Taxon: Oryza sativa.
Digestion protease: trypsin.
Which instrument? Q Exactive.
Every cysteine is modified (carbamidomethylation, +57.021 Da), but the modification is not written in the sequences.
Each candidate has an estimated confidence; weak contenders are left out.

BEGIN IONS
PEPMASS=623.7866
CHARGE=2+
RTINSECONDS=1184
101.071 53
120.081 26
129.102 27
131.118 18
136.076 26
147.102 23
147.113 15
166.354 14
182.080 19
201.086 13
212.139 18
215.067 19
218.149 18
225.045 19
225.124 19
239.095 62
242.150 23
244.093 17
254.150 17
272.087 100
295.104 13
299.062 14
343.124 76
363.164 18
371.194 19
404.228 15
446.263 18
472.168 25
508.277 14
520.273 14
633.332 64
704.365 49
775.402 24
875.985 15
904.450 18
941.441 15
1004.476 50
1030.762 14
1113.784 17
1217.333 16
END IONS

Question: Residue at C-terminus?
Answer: Arginine, i.e. R.

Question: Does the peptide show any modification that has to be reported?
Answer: Yes, the following: acetylation on the N-terminus.

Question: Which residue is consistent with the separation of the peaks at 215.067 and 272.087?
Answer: That is a gap of 57.020, so it matches glycine (G) (residue mass 57.021).

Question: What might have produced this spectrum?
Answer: [Acetyl]-GDGAEAAGATAASR
Confidence: very high, 99%

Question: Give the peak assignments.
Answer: 215.067: b2, 244.093: a3, 272.087: b3, 343.124: b4, 404.228: y4, 472.168: b5, 633.332: y7, 704.365: y8, 775.402: y9, 904.450: y10

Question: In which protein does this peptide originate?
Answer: Probable cytokinin riboside 5'-monophosphate phosphoribohydrolase LOGL7 (LOGL7, Q5TKP8), residues 2 to 15.

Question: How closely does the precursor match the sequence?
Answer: With a calculated m/z of 623.7866, the error comes to +0.1 ppm.